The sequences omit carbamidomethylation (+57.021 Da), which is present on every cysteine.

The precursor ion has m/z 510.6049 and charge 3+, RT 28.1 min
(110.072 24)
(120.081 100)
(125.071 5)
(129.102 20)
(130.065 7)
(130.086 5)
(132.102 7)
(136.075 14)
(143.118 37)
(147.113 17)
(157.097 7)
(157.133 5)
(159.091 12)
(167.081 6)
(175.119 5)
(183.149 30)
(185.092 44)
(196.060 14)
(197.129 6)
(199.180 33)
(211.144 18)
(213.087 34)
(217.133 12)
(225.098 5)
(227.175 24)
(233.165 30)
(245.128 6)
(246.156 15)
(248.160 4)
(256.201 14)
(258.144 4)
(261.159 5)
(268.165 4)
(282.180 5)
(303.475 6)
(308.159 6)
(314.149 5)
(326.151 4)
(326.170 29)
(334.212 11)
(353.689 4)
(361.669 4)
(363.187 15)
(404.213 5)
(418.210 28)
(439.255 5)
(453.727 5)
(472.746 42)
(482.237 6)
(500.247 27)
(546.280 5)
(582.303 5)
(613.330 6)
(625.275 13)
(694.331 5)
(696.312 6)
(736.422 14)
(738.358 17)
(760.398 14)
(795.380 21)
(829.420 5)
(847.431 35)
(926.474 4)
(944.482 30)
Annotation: y1 147.113; y3 363.187; y4 500.247; y5 613.330; y6 760.398; y7 847.431; y8 944.482; y8++ 472.746; y9++ 546.280; b2 213.087; b3 326.170; b4 439.255; y1-H2O 129.102; y1-NH3 130.086; y2-H2O 258.144; y4-H2O 482.237; y7-H2O 829.420; y8-H2O 926.474; b3-H2O 308.159; a2 185.092; internal-PI-CO 183.149; internal-IL-CO 199.180; internal-PI 211.144; internal-FP-CO 217.133; internal-HS 225.098; internal-IL 227.175; internal-LF-CO 233.165; internal-FP 245.128; internal-LF 261.159; internal-PSFIH 582.303; imm H 110.072; imm F 120.081
Best match: DPILFPSFIHSQ(deam)K
Estimated probability: 98%
Modified residues: deamidation on Q12 | Calculated mass: 1528.7926 Da | Matched intensity: 67% | Bond coverage: 10 of 12 | From protein: Catalase (CAT, P04040)

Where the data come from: Sample: Homo sapiens. Sample conditions: material: sputum. The proteins had been digested by trypsin. Mass spectrometer: Q Exactive HF.